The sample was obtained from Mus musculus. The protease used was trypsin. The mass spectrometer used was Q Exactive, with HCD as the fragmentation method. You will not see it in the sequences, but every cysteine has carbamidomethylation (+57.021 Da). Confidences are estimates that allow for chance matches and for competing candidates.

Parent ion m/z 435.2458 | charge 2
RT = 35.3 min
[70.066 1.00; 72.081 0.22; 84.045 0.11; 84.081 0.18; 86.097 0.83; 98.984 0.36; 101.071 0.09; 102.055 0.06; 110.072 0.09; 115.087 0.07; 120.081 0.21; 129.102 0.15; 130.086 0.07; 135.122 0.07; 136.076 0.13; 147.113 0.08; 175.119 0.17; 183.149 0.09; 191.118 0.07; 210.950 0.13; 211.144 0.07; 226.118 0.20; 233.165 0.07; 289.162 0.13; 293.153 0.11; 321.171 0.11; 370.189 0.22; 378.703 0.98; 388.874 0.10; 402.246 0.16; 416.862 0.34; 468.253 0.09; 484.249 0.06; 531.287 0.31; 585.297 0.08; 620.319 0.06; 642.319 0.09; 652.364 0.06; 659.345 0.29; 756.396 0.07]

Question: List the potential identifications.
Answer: LPQELGGR, probability 0.99

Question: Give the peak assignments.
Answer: 70.07 Imm-P; 84.05 Imm-E-H2O; 86.10 Imm-L/I; 101.07 Imm-Q; 102.06 Imm-E; 175.12 y1; 183.15 a2; 211.14 b2; 226.12 int PQ; 289.16 y3; 321.17 y6-H2O^2+; 370.19 y7-NH3^2+; 378.70 y7^2+; 402.25 y4; 531.29 y5; 642.32 y6-NH3; 659.35 y6; 756.40 y7

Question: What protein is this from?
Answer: Ephrin type-B receptor 6 (Ephb6, O08644), residues 386 to 393; number of other genes with the same peptide: 1.

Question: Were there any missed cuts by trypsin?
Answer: None present.